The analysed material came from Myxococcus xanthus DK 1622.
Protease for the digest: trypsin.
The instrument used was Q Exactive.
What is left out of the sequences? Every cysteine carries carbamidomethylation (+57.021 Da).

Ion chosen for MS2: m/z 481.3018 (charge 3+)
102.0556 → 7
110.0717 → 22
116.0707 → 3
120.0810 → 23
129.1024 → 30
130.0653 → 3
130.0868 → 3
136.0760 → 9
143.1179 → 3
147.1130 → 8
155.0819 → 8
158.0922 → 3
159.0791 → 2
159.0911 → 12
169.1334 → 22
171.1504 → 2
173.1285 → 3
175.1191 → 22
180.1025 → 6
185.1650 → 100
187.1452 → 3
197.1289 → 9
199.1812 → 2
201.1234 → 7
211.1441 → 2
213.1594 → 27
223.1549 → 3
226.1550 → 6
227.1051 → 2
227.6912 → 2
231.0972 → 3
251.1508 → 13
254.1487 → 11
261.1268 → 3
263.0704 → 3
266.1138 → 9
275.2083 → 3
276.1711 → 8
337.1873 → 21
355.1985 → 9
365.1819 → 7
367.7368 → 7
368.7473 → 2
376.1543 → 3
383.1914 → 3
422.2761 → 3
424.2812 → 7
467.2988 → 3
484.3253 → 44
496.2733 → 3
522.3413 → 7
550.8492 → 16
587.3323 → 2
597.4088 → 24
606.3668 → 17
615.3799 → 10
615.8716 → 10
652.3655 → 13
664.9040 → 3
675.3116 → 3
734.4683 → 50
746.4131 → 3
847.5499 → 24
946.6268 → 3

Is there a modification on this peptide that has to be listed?
The answer is no.

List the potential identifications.
LVEGPVLHLPLVR
Chance of being right: 99%

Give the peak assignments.
102.0556 immonium E
110.0717 immonium H
155.0819 int(GP)
158.0922 y1-NH3
169.1334 int(PV-CO)
175.1191 y1
185.1650 a2
197.1289 int(PV)
211.1441 int(LP)
213.1594 b2
223.1549 int(LH-CO)
251.1508 int(LH)
254.1487 int(GPV)
367.7368 y6²⁺
383.1914 int(VEGP)
424.2812 y7²⁺
467.2988 y4-NH3
484.3253 y4
496.2733 b5
522.3413 y9²⁺
550.8492 y10²⁺
597.4088 y5
606.3668 y11-H2O²⁺
615.3799 y11²⁺
664.9040 y12²⁺
734.4683 y6
847.5499 y7
946.6268 y8

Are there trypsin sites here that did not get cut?
None.

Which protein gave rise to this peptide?
Lipoprotein (MXAN_6132, Q1CZA8), residues 339 to 351.

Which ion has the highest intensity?
The signal at m/z 185.1650 is annotated a2: the first 2 residues (LV), charge 1+, minus CO.

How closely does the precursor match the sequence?
Calculation gives m/z 481.3012, hence an error of +1.3 ppm.